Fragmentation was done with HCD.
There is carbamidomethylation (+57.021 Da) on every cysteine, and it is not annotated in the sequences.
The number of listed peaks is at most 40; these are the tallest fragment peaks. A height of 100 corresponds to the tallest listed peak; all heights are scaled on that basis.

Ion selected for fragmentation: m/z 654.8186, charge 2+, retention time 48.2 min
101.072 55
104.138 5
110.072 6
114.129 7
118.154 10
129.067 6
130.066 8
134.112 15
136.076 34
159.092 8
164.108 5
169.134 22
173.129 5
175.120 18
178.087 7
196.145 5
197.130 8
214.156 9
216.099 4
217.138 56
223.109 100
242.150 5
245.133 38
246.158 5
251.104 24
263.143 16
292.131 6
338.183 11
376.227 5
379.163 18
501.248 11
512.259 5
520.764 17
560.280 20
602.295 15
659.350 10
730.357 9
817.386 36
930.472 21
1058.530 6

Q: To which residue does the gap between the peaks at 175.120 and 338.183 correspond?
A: Observed difference: 163.063. Matching residue: tyrosine (Y). Residue mass: 163.063.

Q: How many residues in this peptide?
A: It has 10 residues.

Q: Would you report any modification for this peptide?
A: The answer is no.

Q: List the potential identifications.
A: SYQLSQTYYR, probability 99%

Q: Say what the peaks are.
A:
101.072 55 imm. Q
104.138 5 ?
110.072 6 ?
114.129 7 ?
118.154 10 ?
129.067 6 ?
130.066 8 ?
134.112 15 ?
136.076 34 imm. Y
159.092 8 ?
164.108 5 ?
169.134 22 ?
173.129 5 ?
175.120 18 y_1
178.087 7 ?
196.145 5 ?
197.130 8 ?
214.156 9 internal-QL-CO
216.099 4 internal-SQ
217.138 56 ?
223.109 100 a_2
242.150 5 internal-QL
245.133 38 ?
246.158 5 ?
251.104 24 b_2
263.143 16 ?
292.131 6 internal-YQ
338.183 11 y_2
376.227 5 ?
379.163 18 b_3
501.248 11 y_3
512.259 5 ?
520.764 17 y_8-H2O++
560.280 20 ?
602.295 15 y_4
659.350 10 ?
730.357 9 y_5
817.386 36 y_6
930.472 21 y_7
1058.530 6 y_8

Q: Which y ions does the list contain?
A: y1, y2, y3, y4, y5, y6, y7 and y8.

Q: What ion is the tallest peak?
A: m/z 223.109 corresponds to a_2, i.e. the first 2 residues (SY), charge 1+, minus CO.